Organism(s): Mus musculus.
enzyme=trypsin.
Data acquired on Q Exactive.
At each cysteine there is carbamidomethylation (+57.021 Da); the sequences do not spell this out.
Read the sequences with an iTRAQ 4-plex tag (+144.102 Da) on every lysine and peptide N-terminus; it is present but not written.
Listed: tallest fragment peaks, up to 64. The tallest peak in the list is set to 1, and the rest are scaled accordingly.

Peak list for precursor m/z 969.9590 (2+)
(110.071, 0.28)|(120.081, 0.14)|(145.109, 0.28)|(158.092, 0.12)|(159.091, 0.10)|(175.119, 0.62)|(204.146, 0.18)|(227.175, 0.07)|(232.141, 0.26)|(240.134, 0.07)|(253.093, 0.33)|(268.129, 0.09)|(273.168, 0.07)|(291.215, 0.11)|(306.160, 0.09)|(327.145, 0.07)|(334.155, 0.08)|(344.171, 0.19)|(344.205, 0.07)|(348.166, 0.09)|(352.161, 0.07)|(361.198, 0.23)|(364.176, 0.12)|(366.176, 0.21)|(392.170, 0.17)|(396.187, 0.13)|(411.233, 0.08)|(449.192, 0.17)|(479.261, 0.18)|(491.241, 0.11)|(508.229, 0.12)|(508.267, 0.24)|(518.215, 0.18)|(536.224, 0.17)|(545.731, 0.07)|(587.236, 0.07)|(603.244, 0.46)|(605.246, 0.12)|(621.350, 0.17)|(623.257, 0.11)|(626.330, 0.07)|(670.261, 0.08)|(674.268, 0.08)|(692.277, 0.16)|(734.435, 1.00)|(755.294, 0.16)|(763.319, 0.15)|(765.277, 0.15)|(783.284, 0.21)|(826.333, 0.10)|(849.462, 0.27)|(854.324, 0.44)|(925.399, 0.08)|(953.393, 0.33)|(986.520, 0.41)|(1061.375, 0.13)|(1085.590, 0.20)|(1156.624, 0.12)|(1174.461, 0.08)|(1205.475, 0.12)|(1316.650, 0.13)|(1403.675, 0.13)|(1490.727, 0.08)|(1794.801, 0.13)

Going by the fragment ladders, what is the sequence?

For the precursor at m/z 969.9590 in charge state 2+, the neutral mass is 1937.903 Da.

y ions in order from the C-terminus, measured from water plus a proton (19.018):
y1 175.119: +156.101 = R
y2 361.198: +186.079 = W
y3 508.267: +147.069 = F
y4 621.350: +113.083 = L/I
y5 734.435: +113.085 = L/I
y6 849.462: +115.027 = D
y7 986.520: +137.058 = H
y8 1085.590: +99.070 = V
y9 1156.624: +71.034 = A
y10 1316.650: +160.026 = C(+57.02)
y11 1403.675: +87.025 = S
From the last y ion to the intact peptide (MH+): 535.24 = residues not identified by this step

b ladder from the N-terminus, baseline proton = 1.007:
b1 232.141: +231.134 = S with the terminal +144.10
b2 392.170: +160.029 = C(+57.02)
b3 449.192: +57.022 = G
b4 536.224: +87.032 = S
b5 623.257: +87.033 = S
b6 783.284: +160.027 = C(+57.02)
b7 854.324: +71.040 = A
b8 953.393: +99.069 = V
b10 1205.475: +252.082 = a gap, perhaps D + H

It matches SCGSSCAVHDLIFWR, which is 1937.900 Da by calculation. These steps cannot tell L from I.

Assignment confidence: almost certain, 99%
Assigned peaks: 110.071 (immonium H), 120.081 (immonium F), 145.109 (whole tag), 158.092 (y1-NH3), 159.091 (immonium W), 175.119 (y1), 204.146 (a1), 227.175 (LI internal), 232.141 (b1), 253.093 (HD internal), 306.160 (FW-CO internal), 334.155 (FW internal), 344.171 (y2-NH3), 352.161 (VHD internal), 361.198 (y2), 364.176 (a2), 366.176 (HDL internal), 392.170 (b2), 449.192 (b3), 479.261 (HDLI internal), 491.241 (y3-NH3), 508.229 (a4), 508.267 (y3), 518.215 (b4-H2O), 536.224 (b4), 545.731 (b9++), 603.244 (b10++), 605.246 (b5-H2O), 621.350 (y4), 623.257 (b5), 734.435 (y5), 755.294 (a6), 765.277 (b6-H2O), 783.284 (b6), 826.333 (a7), 849.462 (y6), 854.324 (b7), 925.399 (a8), 953.393 (b8), 986.520 (y7), 1085.590 (y8), 1156.624 (y9), 1205.475 (b10), 1316.650 (y10), 1403.675 (y11), 1490.727 (y12)